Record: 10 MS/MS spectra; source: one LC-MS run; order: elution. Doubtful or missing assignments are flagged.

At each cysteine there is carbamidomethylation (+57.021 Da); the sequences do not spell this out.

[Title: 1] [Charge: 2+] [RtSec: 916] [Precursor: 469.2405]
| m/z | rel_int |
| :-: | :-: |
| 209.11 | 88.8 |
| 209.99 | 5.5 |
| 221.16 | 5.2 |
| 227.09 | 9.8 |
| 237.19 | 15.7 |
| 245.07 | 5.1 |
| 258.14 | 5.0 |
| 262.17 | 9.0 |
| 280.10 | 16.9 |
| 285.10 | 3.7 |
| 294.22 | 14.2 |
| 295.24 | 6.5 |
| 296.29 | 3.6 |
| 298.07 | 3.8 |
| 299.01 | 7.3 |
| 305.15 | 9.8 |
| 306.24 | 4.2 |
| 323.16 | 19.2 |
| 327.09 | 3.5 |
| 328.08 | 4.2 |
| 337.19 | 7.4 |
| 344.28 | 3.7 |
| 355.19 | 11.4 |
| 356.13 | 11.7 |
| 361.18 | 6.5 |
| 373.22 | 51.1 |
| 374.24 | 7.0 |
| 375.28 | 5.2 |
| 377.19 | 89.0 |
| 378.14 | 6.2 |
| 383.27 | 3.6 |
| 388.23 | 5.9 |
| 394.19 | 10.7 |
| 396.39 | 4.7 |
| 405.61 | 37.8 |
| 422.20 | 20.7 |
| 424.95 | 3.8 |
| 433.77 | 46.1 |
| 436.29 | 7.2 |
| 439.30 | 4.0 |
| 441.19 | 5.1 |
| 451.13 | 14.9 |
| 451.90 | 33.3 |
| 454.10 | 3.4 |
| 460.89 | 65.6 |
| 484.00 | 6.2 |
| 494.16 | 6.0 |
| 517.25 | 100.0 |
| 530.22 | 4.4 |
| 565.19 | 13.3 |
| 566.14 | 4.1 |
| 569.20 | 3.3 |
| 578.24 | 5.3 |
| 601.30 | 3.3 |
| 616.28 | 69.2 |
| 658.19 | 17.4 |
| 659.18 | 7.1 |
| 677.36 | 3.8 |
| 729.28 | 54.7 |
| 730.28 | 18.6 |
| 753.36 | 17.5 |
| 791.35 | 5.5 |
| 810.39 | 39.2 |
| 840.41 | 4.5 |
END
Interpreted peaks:
- y3 +PEK, 373.22
- y5 +VE, 601.30
- y6 +G, 658.19
- y7 +A, 729.28
- y8^2+ +H, 433.77
- b2 +AH, 209.11
- b3 +A, 280.10
- b4 +G, 337.19
- b5 +V, 436.29
- b6 +E, 565.19
- b8 +PE, 791.35
- y2-H2O, 258.14
- y3-H2O, 355.19
- b3-H2O, 262.17
- y3-NH3 or y7-H2O^2+, 356.13
- y3 M+1, 374.24
- b6 M+1, 566.14
- y6 M+1, 659.18
- y7 M+1, 730.28
Best candidate: AHAGVEPEK
Confidence: confident, 99%
Backbone bonds with an ion: 7 of 8 | Organism: Bacillus subtilis | Precursor neutral mass: 936.466 Da | Order taken from the database: P7-E8

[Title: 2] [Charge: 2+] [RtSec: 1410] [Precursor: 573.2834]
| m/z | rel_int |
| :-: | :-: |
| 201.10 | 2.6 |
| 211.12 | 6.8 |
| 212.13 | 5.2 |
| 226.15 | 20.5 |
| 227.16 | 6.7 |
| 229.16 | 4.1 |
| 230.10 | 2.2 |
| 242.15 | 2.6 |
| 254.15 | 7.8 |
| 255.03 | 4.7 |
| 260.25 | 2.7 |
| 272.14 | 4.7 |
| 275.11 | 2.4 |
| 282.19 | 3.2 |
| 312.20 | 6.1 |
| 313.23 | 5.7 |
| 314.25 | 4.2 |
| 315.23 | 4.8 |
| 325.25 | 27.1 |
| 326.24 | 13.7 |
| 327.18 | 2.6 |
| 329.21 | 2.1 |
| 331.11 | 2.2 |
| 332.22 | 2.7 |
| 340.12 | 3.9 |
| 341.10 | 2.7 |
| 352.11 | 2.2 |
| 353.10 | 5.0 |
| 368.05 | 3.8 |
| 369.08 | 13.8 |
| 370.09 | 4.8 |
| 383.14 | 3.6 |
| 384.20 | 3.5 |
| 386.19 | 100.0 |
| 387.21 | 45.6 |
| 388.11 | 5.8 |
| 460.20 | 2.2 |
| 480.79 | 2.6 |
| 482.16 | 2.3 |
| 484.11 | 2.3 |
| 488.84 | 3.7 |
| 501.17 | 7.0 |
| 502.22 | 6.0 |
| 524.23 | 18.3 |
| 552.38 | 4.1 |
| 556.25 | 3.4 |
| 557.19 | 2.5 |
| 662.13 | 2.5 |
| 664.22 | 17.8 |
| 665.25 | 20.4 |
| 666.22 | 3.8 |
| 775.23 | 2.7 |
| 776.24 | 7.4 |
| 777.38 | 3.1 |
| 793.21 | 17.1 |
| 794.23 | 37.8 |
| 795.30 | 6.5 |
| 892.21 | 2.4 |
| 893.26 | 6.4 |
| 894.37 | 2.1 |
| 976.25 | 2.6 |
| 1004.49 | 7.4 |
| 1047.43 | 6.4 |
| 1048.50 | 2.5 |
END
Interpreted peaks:
- y3 +PNR, 386.19
- y4 +D, 501.17
- y5 +Y, 664.22
- y6 +E, 793.21
- y9^2+ +AT[Dehydrated]V, 524.23
- b3 +VAT[Dehydrated], 254.15
- b4 +V, 353.10
- b5 +E, 482.16
- y2-NH3, 272.14
- y3-NH3, 369.08
- y4-NH3, 484.11
- y6-H2O, 775.23
- y6-NH3, 776.24
- a3, 226.15
- a4, 325.25
- y3-NH3 M+1, 370.09
- y6-NH3 M+1, 777.38
Best candidate: VAT[Dehydrated]VEYDPNR
Confidence: leaning, 80%
Precursor neutral mass: 1144.552 Da

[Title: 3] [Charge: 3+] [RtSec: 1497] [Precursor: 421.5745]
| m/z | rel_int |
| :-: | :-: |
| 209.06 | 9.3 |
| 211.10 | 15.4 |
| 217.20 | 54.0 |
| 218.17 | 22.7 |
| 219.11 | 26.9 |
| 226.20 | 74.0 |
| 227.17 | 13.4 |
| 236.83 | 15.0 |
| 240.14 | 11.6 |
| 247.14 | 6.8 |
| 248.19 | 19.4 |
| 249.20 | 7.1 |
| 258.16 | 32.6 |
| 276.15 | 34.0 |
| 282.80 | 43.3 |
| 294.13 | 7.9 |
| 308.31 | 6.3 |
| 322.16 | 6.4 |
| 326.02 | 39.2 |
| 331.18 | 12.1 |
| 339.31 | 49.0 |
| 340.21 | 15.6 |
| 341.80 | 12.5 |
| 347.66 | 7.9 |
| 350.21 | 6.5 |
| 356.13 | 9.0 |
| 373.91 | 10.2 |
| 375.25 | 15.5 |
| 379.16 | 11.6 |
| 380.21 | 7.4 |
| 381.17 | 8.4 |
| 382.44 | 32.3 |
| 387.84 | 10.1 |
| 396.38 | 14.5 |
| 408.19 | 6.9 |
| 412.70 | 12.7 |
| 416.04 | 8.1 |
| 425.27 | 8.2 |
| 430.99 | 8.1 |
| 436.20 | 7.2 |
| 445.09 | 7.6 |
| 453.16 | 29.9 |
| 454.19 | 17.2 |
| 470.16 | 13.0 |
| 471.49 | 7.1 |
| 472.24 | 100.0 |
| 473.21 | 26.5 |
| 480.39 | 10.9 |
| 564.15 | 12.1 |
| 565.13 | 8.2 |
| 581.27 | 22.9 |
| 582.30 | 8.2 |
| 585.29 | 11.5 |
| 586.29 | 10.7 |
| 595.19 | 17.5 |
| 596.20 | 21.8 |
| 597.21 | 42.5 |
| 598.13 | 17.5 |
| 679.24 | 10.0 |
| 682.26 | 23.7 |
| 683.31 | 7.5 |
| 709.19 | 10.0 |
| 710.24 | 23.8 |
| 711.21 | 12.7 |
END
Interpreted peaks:
- y2 +EK, 276.15
- y3 +V, 375.25
- y4 +P, 472.24
- y5 +L, 585.29
- y6^2+ +P, 341.80
- b2 +QD[Dehydrated], 226.20
- b4 +LN, 453.16
- b5 +K, 581.27
- b7^2+ +PL, 396.38
- y2-H2O, 258.16
- b2-NH3, 209.06
- b3-NH3, 322.16
- y4 M+1, 473.21
- b5 M+1, 582.30
Best candidate: QD[Dehydrated]LNKPLPVEK
Confidence: fairly confident, 85%
Backbone bonds with an ion: 7 of 10 | Organism: Bacillus subtilis | Precursor neutral mass: 1261.702 Da | Order taken from the database: Q1-D2, L3-N4, E10-K11

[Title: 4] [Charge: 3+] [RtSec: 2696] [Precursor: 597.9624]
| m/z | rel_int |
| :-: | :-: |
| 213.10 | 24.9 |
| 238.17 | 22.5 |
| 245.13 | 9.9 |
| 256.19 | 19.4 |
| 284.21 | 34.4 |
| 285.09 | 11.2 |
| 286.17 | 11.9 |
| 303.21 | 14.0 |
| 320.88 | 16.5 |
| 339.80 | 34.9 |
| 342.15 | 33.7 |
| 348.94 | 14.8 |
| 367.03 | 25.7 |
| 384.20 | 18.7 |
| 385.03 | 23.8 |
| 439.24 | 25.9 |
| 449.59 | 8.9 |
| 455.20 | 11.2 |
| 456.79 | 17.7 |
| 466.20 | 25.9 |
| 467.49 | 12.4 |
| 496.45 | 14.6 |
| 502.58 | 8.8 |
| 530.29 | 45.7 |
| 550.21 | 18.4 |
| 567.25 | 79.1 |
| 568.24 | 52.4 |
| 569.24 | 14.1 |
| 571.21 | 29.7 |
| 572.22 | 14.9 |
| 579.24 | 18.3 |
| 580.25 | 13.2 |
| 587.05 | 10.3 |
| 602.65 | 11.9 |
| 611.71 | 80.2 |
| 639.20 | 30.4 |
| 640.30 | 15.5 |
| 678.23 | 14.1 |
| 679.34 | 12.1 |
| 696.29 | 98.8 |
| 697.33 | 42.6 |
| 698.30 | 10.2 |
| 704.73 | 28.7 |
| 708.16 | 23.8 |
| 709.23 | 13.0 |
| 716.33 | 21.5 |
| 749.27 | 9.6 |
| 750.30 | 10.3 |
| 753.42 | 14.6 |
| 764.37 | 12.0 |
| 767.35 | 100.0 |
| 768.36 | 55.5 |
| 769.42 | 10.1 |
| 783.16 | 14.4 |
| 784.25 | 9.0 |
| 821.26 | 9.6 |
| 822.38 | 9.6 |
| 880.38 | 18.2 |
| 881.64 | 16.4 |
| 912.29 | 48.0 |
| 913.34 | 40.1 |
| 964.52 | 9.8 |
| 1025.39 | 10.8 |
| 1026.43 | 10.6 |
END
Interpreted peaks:
- y2 +RK, 303.21
- y3 +Y, 466.20
- y4 +T, 567.25
- y4^2+, 284.21
- y5 +E, 696.29
- y6 +A, 767.35
- y7 +L, 880.38
- y10^2+ +PDE, 611.71
- y13^3+ +T[Dehydrated]PW, 530.29
- b4, 385.03
- b5 +W, 571.21
- b8 +PDE, 912.29
- b8^2+, 456.79
- b9 +L, 1025.39
- y4-NH3, 550.21
- y6-NH3, 750.30
- y2-NH3 or b5^2+, 286.17
- b5 M+1, 572.22
- y5 M+1, 697.33
- y6 M+1, 768.36
Best candidate: GFT[Dehydrated]PWPDELAETYRK
Confidence: leaning, 70%
Also possible: GFTPWPDE[Dehydrated]LAETYRK (doubtful, 15%)
These differ only in where the modification sits.
Precursor neutral mass: 1790.865 Da

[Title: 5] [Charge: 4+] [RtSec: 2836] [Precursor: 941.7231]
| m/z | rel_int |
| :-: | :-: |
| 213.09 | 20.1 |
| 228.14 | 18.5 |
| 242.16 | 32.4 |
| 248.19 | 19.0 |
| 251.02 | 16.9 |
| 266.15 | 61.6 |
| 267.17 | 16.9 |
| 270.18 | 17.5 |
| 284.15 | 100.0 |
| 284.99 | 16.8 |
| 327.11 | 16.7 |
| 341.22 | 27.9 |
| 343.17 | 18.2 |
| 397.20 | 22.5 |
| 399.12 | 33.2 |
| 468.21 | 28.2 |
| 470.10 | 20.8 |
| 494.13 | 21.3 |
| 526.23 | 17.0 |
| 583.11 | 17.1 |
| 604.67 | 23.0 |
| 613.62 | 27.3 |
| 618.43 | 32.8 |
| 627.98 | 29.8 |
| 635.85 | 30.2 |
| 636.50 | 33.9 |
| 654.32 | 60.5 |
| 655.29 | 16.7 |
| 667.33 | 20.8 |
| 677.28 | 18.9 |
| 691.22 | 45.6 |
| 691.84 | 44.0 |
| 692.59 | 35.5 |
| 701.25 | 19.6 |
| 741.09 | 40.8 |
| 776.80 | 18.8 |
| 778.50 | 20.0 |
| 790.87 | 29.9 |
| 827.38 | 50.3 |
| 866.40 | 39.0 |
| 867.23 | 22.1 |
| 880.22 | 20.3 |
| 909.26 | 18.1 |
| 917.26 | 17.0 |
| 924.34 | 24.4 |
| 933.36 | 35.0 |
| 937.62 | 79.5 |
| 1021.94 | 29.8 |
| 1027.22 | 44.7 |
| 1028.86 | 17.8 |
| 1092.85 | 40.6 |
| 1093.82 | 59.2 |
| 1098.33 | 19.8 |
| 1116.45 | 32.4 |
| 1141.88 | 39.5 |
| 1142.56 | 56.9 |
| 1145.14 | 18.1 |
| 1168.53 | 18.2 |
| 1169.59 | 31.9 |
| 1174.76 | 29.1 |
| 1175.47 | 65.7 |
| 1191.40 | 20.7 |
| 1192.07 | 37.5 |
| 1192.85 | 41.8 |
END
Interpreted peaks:
- y2 +HK, 284.15
- y3 +L, 397.20
- y4 +A, 468.21
- y6 +GE, 654.32
- y8 +PD, 866.40
- y20^2+, 1142.56
- y21^2+ +V, 1192.07
- y24^3+ +THQ, 917.26
- y27^3+ +LNS, 1021.94
- b2 +KL, 242.16
- b3 +T, 343.17
- b6 +END, 701.25
- b10, 1116.45
- b12^2+ +HQ, 691.22
- b13^2+ +V, 741.09
- b14^2+ +V, 790.87
- b23^3+, 880.22
- y2-H2O, 266.15
- y6 M+1, 655.29
- y8 M+1, 867.23
Best candidate: KLTENDLNSTHQVVMIN[Deamidated]EAVRDELFPDGEALHK
Confidence: tentative, 45%
Also possible: KLTENDLN[Deamidated]STHQVVMINEAVRDELFPDGEALHK (doubtful, 15%); KLTENDLNSTHQ[Deamidated]VVMINEAVRDELFPDGEALHK (doubtful, 10%)
These differ only in where the modification sits.
Precursor neutral mass: 3762.863 Da

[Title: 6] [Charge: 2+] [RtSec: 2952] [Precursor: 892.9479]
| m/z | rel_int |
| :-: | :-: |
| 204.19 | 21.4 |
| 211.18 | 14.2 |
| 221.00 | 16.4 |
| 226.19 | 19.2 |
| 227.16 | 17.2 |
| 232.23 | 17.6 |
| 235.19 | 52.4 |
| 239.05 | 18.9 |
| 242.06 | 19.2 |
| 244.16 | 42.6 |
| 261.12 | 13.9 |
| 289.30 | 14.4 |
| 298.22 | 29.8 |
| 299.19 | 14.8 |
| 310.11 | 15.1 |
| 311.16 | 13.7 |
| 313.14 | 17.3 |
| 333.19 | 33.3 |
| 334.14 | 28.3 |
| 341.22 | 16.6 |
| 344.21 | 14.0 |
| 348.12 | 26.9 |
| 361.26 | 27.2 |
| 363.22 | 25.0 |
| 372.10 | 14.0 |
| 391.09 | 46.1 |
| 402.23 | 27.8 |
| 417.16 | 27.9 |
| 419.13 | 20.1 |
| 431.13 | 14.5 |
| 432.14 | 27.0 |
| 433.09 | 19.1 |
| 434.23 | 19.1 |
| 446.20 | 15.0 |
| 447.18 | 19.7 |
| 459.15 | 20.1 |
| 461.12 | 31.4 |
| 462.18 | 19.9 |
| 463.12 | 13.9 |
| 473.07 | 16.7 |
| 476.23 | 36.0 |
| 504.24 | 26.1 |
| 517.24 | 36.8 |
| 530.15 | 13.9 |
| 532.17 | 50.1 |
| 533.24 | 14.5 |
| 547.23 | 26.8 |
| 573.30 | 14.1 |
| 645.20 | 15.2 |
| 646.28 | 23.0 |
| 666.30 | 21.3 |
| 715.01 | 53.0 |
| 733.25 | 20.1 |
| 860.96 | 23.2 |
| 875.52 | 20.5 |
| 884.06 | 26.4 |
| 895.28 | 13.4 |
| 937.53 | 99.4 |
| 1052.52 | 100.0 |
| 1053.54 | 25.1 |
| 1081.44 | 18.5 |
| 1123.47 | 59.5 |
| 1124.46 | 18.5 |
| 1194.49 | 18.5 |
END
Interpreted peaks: nothing assigned
Best candidate: no reliable match
Precursor neutral mass: 1783.881 Da

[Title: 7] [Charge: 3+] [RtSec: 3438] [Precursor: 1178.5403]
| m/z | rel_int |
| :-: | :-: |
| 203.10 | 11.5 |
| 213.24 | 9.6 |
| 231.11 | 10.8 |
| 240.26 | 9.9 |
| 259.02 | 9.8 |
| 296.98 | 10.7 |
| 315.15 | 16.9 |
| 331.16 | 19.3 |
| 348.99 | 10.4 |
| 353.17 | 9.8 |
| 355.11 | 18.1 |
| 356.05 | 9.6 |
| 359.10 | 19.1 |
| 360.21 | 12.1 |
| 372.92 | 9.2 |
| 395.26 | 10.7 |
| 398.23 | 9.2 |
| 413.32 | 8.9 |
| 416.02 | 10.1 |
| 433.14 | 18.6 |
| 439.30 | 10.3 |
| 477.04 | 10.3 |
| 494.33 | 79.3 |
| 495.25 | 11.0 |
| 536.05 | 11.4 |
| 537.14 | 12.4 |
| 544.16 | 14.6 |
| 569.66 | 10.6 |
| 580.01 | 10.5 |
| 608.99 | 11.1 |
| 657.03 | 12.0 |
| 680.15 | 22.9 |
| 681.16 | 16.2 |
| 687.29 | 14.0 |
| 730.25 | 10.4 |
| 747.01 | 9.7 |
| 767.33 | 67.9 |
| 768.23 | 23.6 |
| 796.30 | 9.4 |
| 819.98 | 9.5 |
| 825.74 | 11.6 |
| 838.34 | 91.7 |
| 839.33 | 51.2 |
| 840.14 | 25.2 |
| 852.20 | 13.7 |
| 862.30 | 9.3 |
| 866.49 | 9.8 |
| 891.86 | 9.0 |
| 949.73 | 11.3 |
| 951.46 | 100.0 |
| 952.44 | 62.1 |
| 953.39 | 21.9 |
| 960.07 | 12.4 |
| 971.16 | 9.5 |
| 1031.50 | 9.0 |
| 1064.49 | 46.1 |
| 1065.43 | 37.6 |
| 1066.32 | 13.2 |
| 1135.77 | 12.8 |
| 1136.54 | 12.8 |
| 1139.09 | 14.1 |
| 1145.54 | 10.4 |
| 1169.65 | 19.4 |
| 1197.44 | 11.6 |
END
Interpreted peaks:
- y3 +GVR, 331.16
- y4 +Y, 494.33
- y6 +AD, 680.15
- y7 +S, 767.33
- y8 +A, 838.34
- y9 +L, 951.46
- y10 +L, 1064.49
- y15^2+, 819.98
- b2 +TE, 231.11
- b3 +Q, 359.10
- b7-NH3, 796.30
- a2, 203.10
- y4 M+1, 495.25
- y7 M+1, 768.23
- y8 M+1, 839.33
- y9 M+1, 952.44
- y10 M+1, 1065.43
Best candidate: TEQGYAYFVHSYYIDGMEENALLASADYGVR isolated at M+1
Confidence: fairly confident, 90%
Also possible: TEQGYAYFVHSYYIDGMEEN[Deamidated]ALLASADYGVR (doubtful, 5%)
The 1 Da shift has two readings: isotope or deamidation.
Backbone bonds with an ion: 10 of 30 | Organism: Bacillus subtilis | Precursor neutral mass: 3532.599 Da (M+1 peak) | Order taken from the database: T1-E2, G4-G16, M17-A21, A26-D27, G29-R31

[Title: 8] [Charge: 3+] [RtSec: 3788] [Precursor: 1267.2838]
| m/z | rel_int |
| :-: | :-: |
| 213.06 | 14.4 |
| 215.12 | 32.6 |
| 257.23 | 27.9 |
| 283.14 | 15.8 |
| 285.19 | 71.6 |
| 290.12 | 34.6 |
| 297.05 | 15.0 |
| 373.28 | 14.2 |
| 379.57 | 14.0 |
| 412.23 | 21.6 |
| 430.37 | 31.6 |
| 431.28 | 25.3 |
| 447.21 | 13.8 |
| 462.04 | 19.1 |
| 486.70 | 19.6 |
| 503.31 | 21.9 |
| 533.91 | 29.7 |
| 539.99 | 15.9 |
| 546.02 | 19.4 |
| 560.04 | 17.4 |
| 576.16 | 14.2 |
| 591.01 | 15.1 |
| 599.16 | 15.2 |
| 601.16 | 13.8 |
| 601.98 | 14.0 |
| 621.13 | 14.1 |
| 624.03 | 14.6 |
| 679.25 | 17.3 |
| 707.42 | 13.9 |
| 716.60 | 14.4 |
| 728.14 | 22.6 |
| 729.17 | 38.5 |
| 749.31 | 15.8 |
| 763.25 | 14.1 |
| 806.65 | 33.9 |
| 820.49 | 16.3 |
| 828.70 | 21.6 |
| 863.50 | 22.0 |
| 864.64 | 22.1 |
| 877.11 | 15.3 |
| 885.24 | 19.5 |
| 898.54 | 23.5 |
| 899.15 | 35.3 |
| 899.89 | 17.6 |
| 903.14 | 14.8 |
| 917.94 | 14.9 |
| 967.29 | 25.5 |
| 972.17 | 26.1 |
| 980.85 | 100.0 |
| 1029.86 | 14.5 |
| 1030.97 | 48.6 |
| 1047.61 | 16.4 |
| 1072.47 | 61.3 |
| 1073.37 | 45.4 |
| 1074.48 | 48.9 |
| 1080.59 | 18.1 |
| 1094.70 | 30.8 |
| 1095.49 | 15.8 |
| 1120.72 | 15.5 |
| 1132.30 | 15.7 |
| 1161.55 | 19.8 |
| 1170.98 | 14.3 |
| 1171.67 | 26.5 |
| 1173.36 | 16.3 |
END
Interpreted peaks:
- y2 +DR, 290.12
- y4 +GD, 462.04
- y7 +MVA, 763.25
- y10 +PVL, 1072.47
- y11 +V, 1171.67
- b2 +HF, 285.19
- b17^2+, 980.85
- b18^2+ +V, 1030.97
- b17-H2O^2+, 972.17
- a2, 257.23
- y20^2+ or b20^2+, 1094.70
- y10 M+1, 1073.37
Best candidate: HFYIN[Deamidated]DRPVGELGLNAYVAGYYDVPVLMVAGDDR
Confidence: doubtful, 25%
Also possible: HFYINDRPVGELGLN[Deamidated]AYVAGYYDVPVLMVAGDDR (doubtful, 20%); HFYINDRPVGELGLNAYVAGYYDVPVLMVAGDDR isolated at M+1 (doubtful, 10%)
Precursor neutral mass: 3798.830 Da

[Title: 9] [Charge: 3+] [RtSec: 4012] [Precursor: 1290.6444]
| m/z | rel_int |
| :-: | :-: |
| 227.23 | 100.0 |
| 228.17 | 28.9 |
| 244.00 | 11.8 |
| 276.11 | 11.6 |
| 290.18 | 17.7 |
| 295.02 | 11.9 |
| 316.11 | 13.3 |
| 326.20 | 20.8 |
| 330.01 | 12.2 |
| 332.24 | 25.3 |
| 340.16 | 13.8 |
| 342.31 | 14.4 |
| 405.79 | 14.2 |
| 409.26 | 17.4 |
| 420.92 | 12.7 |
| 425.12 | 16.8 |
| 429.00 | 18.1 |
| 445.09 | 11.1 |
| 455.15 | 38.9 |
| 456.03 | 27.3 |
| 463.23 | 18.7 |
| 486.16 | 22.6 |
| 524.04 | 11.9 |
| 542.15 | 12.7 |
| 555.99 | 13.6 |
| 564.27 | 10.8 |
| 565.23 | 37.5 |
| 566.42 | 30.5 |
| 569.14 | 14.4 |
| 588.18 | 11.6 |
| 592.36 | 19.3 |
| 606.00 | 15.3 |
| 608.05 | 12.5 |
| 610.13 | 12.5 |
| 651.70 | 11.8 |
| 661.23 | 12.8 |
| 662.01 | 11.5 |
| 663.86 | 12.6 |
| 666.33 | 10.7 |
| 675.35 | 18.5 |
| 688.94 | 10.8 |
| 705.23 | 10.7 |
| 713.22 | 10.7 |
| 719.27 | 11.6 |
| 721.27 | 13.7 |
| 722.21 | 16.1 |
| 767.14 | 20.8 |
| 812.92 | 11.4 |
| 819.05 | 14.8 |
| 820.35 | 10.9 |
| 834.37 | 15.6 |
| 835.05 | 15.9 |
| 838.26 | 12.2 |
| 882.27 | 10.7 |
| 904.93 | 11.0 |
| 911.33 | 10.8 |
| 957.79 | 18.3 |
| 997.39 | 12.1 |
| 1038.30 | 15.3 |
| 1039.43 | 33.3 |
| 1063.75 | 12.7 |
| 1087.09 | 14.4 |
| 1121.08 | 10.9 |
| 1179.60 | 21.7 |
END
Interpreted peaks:
- y2 +DR, 290.18
- y4 +FK, 565.23
- y6 +SD, 767.14
- y7 +A, 838.26
- y9 +SL, 1038.30
- b2 +LL, 227.23
- b3 +I, 340.16
- b4 +D, 455.15
- b5 +S, 542.15
- b20^2+, 1087.09
- y12^2+ or a6, 661.23
- y7-H2O or y15^2+, 820.35
Best candidate: LLIDSFEEPEVEGGILDVGCGYGPIGLSLASDFKDR isolated at M+2
Confidence: fairly confident, 85%
Backbone bonds with an ion: 10 of 35 | Organism: Bacillus subtilis | Precursor neutral mass: 3868.911 Da (M+2 peak) | Order taken from the database: F6-C20, G21-L27, S28-L29, S31-D32, F33-K34, D35-R36

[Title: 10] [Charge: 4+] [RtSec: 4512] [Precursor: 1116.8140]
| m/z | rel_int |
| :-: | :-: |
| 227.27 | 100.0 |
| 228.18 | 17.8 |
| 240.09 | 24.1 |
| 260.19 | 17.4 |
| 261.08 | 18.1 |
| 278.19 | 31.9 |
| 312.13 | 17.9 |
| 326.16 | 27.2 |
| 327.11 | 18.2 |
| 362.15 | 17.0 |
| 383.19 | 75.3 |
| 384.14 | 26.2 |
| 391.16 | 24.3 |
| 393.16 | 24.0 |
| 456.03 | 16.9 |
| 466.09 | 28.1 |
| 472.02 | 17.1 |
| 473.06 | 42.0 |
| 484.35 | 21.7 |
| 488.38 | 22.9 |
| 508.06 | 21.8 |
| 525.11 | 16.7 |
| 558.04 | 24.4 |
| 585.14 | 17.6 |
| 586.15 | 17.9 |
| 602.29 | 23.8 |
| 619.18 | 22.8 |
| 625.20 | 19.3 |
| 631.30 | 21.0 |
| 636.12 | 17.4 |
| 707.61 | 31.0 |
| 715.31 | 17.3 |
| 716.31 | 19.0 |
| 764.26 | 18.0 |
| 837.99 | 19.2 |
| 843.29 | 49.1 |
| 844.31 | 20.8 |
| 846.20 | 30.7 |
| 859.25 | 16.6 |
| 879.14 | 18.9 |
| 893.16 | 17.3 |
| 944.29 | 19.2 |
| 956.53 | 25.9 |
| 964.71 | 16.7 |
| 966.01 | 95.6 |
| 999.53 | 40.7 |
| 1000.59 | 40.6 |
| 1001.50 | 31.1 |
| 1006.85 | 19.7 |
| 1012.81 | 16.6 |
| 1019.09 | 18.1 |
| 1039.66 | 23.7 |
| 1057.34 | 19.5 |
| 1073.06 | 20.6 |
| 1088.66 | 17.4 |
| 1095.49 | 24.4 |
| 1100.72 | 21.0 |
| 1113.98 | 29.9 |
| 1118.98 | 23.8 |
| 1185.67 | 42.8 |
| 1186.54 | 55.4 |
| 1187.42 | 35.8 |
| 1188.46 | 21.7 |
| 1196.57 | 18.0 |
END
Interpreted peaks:
- y2 +LK, 260.19
- y4 +DI, 488.38
- y5 +H, 625.20
- y7 +SM, 843.29
- y8^2+ +V, 472.02
- y9 +G, 999.53
- y10^2+ +D, 558.04
- y11 +A, 1185.67
- y20^2+, 1095.49
- b2 +IL, 227.27
- b5 +YND, 619.18
- b5-NH3, 602.29
- b6-H2O, 716.31
- y7 M+1, 844.31
Best candidate: ILYNDDQPLTFEVTHYPLDLFPGIDTFIADGVSMHDILK isolated at M+1
Confidence: fairly confident, 90%
Backbone bonds with an ion: 11 of 38 | Organism: Bacillus subtilis | Precursor neutral mass: 4463.227 Da (M+1 peak) | Order taken from the database: Y3-D5, D6-D19, L20-I28, S33-M34, D36-I37, L38-K39

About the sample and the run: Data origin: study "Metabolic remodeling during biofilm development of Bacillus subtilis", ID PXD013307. Sample from Bacillus subtilis subsp. subtilis NCIB 3610 = ATCC 6051 = DSM 10. Conditions of this sample: strain: NCIB 3610; material: pellicle biofilm cells; time: 32 h. Protein digestion was performed with trypsin. Fragment ions were generated by HCD. Expect fragment mass errors of up to 0.5 m/z.